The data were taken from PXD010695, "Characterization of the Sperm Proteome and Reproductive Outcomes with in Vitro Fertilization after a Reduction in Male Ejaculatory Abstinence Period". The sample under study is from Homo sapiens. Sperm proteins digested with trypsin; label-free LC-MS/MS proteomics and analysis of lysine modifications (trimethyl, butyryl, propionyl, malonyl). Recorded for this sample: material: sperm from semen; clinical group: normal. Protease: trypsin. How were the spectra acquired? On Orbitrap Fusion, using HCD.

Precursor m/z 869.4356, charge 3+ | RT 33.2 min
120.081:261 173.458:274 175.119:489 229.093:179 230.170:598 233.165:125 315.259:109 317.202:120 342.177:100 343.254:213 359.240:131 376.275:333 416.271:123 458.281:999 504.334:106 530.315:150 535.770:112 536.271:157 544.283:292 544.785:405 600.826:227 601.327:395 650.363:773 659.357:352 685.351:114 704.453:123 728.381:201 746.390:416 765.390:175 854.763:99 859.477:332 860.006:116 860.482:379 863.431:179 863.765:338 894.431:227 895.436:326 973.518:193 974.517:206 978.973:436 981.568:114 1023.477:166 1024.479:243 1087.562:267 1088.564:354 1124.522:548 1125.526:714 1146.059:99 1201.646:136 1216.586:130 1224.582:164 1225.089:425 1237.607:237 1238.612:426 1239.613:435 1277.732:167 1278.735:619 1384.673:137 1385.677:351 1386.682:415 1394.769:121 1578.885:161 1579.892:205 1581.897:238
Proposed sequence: no reliable match
Measured neutral mass: 2605.285 Da